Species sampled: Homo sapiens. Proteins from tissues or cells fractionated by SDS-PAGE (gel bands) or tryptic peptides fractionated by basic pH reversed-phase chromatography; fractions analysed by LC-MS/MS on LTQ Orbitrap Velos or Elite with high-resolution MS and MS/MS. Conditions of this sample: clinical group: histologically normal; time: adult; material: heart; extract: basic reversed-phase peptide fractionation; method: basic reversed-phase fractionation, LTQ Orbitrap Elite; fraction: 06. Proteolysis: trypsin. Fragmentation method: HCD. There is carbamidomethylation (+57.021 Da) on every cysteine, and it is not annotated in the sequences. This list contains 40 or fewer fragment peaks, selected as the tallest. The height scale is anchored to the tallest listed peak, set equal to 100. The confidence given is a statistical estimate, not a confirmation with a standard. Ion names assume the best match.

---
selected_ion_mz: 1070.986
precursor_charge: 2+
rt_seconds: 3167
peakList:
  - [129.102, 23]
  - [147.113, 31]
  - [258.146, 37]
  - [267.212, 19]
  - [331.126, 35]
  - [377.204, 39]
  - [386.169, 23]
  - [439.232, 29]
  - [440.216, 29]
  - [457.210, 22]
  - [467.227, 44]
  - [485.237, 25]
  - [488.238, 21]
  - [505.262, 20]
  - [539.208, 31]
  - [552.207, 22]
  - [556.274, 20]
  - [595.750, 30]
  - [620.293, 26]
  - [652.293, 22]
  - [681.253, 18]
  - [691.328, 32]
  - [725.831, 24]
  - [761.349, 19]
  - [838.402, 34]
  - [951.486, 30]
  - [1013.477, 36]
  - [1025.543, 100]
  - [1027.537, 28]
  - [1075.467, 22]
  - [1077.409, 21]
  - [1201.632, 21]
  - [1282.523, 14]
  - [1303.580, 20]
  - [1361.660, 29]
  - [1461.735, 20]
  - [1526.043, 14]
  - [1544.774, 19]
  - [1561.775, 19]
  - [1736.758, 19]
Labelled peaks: 147.113: y1 | 377.204: y3 | 505.262: y4 | 620.293: y5 | 691.328: y6 | 838.402: y7 | 951.486: y8 | 1201.632: y10 | 1361.660: y11 | 1561.775: y13 | 1013.477: y17++ | 681.253: b6 | 1077.409: b9 | 539.208: b9++ | 595.750: b10++ | 1303.580: b11 | 652.293: b11++ | 725.831: b12++ | 761.349: b13++ | 129.102: y1-H2O | 258.146: y2-H2O | 488.238: y4-NH3
Ranking:
1. DPDDHTVCHLLFAN[+0.9840]QTEK (highly likely, 95%)
2. DPDDHTVCHLLFANQ[+0.9840]TEK (less likely, 5%)
Localization is not certain.
Formula: C91H137N25O33S
Calculated monoisotopic mass: 2139.9531 Da
Intensity explained: 54%
Bonds covered: 13 of 17
Protein: NADH-cytochrome b5 reductase 3 (CYB5R3, P00387)
Taxon: Homo sapiens
Measured neutral mass: 2139.957 Da
Order taken from the database: P2-H5, T16-E17